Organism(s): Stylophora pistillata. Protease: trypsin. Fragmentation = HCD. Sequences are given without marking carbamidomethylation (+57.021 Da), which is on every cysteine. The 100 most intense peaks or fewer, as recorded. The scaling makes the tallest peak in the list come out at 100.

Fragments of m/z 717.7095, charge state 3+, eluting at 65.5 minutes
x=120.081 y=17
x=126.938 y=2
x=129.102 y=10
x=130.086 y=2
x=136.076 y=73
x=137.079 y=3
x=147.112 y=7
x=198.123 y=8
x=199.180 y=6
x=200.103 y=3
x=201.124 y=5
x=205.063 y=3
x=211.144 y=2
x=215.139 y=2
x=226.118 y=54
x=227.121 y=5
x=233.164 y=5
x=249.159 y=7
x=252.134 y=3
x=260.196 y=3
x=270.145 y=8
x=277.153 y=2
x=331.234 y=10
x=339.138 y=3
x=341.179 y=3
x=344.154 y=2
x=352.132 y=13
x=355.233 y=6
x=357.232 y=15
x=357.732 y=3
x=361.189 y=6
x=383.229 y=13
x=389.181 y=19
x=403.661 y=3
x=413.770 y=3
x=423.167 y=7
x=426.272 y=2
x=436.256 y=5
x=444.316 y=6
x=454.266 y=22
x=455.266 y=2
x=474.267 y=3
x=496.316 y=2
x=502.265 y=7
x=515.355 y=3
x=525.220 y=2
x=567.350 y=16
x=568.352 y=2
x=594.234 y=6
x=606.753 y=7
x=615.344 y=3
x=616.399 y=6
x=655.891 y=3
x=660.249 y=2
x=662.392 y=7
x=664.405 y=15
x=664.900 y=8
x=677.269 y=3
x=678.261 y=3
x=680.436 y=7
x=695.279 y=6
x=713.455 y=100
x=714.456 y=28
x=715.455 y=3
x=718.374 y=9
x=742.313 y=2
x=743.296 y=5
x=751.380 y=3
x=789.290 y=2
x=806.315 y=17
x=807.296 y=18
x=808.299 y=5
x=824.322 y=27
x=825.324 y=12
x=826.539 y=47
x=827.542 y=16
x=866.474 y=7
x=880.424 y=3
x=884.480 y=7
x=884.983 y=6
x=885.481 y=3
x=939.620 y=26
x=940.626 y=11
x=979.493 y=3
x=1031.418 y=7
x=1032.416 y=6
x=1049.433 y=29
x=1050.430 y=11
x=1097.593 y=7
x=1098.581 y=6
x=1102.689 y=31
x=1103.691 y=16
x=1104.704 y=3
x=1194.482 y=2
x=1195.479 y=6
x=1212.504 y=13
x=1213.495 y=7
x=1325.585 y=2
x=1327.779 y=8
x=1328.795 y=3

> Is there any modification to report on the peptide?
Yes, the peptide has oxidation on M1.

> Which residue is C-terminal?
Lysine, symbol K.

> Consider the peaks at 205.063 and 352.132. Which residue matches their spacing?
Subtraction gives 147.069, which matches the residue mass of phenylalanine (F) (147.068).

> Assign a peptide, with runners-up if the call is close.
{"M[+15.9949]GFAGNTEPQYILPTAIAIK": "99%"}

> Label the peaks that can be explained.
imm(F) = 120.081 | y1-H2O = 129.102 | y1-NH3 = 130.086 | imm(Y) = 136.076 | imm(Y) M+1 = 137.079 | y1 = 147.112 | int. PQ-CO = 198.123 | b2 = 205.063 | int. LP = 211.144 | int. PQ = 226.118 | int. PQ M+1 = 227.121 | int. YI-CO = 249.159 | int. PTA-H2O = 252.134 | y2 = 260.196 | int. PTA = 270.145 | int. YI = 277.153 | y3 = 331.234 | int. AGNT = 344.154 | b3 = 352.132 | y7++ = 357.232 | y7++ M+1 = 357.732 | int. LPTA = 383.229 | int. PQY = 389.181 | y8++ = 413.770 | b4 = 423.167 | y4 = 444.316 | int. PTAIA = 454.266 | int. PTAIA M+1 = 455.266 | int. PQYI = 502.265 | y5 = 515.355 | int. PTAIAI = 567.350 | int. PTAIAI M+1 = 568.352 | b6 = 594.234 | int. PQYIL = 615.344 | y6 = 616.399 | y12-NH3++ = 655.891 | y12++ = 664.405 | b7-H2O = 677.269 | b7-NH3 = 678.261 | b7 = 695.279 | y7 = 713.455 | y7 M+1 = 714.456 | y7 M+2 = 715.455 | b8-H2O = 806.315 | b8-NH3 = 807.296 | b8-NH3 M+1 = 808.299 | b8 = 824.322 | b8 M+1 = 825.324 | y8 = 826.539 | y8 M+1 = 827.542 | y9 = 939.620 | y9 M+1 = 940.626 | b10-H2O = 1031.418 | b10-H2O M+1 = 1032.416 | b10 = 1049.433 | b10 M+1 = 1050.430 | y10 = 1102.689 | y10 M+1 = 1103.691 | y10 M+2 = 1104.704 | b11-H2O = 1194.482 | b11-NH3 = 1195.479 | b11 = 1212.504 | b12 = 1325.585 | y12 = 1327.779